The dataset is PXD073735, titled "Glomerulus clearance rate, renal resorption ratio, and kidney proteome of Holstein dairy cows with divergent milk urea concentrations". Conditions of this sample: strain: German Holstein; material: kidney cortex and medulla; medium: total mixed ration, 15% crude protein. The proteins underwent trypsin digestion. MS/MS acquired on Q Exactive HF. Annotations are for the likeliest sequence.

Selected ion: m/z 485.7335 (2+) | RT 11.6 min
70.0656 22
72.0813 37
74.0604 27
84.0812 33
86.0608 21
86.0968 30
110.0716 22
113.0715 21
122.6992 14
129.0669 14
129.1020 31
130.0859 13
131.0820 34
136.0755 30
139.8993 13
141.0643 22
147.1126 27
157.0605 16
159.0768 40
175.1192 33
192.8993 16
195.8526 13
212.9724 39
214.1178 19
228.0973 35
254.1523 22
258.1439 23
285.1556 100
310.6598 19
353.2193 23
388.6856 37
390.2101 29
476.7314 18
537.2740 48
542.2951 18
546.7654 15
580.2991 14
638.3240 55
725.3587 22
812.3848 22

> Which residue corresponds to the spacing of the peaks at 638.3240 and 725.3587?
The residue mass of serine (S) is 87.0320, which matches the gap of 87.0347.

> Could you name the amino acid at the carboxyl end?
Arginine, symbol R.

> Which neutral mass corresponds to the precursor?
By the relation M = (m/z − 1.00728) × 2, M is 969.452 Da.

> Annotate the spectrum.
- 74.0604: imm. T
- 131.0820: a(2)
- 141.0643: b(2)-H2O
- 159.0768: b(2)
- 175.1192: y(1)
- 228.0973: b(3)-H2O
- 310.6598: y(5)-H2O^2
- 390.2101: y(3)
- 476.7314: prec-H2O^2
- 537.2740: y(4)
- 638.3240: y(5)
- 725.3587: y(6)
- 812.3848: y(7)

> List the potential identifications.
1. GTSSTFSQR - almost certain

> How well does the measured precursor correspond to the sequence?
Computed m/z 485.7331, giving +0.9 ppm error.

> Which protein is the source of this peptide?
U5 small nuclear ribonucleoprotein TSSC4 (TSSC4, Q1LZD3), residues 80 to 88.